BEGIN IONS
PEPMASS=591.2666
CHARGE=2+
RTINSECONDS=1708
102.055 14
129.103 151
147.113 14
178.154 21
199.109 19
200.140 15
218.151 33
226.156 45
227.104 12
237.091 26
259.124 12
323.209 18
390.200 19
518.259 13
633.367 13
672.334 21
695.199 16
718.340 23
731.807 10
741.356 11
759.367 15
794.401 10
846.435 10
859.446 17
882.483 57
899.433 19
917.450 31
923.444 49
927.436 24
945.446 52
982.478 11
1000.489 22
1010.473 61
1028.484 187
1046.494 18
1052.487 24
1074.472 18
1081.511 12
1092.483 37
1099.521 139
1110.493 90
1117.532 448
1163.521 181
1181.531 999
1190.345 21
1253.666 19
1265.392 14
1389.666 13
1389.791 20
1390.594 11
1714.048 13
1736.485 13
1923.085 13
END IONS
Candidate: EEERKSWM(+15.99)A
Confidence: high, 90%
Modifications: oxidation on M8 | Precursor mass error: +0.3 ppm | Explained intensity: 48% | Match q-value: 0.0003 | Source protein: SH3 domain-binding protein 2 (SH3BP2, P78314) | Position in protein: 115-123 | Order not shown by the fragments: R4-K5
Assigned peaks:
| m/z | ion |
|---|---|
| 1181.531 | precursor |
| 1028.484 | b8-CH4SO |
| 945.446 | b7 |
| 923.444 | y7 |
| 1092.483 | b8 |
| 917.450 | a7 |
| 237.091 | y2 |
| 927.436 | b7-H2O |
| 1052.487 | y8 |
| 672.334 | b5 |
| 1074.472 | b8-H2O |
| 859.446 | y7-CH4SO |
| 759.367 | b6 |
| 102.055 | a1 |
| 741.356 | b6-H2O |
| 794.401 | y6 |

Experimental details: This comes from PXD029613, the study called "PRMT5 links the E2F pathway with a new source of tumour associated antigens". The sample material stems from Homo sapiens. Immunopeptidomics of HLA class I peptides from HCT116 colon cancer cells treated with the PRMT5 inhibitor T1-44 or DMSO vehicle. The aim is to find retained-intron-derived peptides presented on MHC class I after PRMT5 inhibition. The sample: strain: HCT116; material: colon cancer cells. The peptides were analyzed without enzymatic digestion. Acquisition was done on Orbitrap Fusion Lumos.